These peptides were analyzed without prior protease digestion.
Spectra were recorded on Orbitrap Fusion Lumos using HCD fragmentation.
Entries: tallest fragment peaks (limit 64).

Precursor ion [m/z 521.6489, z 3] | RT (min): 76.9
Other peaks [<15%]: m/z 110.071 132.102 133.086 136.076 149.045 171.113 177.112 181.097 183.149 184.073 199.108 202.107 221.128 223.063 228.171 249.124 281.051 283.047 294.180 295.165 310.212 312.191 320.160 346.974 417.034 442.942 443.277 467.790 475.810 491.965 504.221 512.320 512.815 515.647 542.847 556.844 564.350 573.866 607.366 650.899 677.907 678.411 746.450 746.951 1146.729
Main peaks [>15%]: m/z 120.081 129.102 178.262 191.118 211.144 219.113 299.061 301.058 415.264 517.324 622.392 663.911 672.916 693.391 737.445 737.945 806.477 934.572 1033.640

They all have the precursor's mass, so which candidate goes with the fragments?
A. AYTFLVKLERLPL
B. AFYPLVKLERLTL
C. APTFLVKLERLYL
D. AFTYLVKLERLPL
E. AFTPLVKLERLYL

E = AFTPLVKLERLYL.

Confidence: confident
Ion assignments: 120.081 -> F immonium, 132.102 -> y1, 136.076 -> Y immonium, 171.113 -> internal TP-CO, 181.097 -> internal TP-H2O, 183.149 -> internal PL-CO, 191.118 -> a2, 199.108 -> internal TP, 211.144 -> internal PL, 219.113 -> b2, 221.128 -> internal FT-CO, 228.171 -> internal VK, 249.124 -> internal FT, 294.180 -> internal TPL-H2O, 295.165 -> y2, 310.212 -> internal PLV, 312.191 -> internal TPL, 320.160 -> b3, 415.264 -> y10+++, 467.790 -> y7++, 512.320 -> internal LERL, 515.647 -> parent-H2O+++, 517.324 -> y8++, 564.350 -> y4, 573.866 -> y9++, 622.392 -> y10++, 663.911 -> y11-H2O++, 672.916 -> y11++, 693.391 -> y5, 737.445 -> y12-H2O++, 737.945 -> y12-H2O++ M+1, 746.450 -> y12++, 746.951 -> y12++ M+1, 806.477 -> y6, 934.572 -> y7, 1033.640 -> y8, 1146.729 -> y9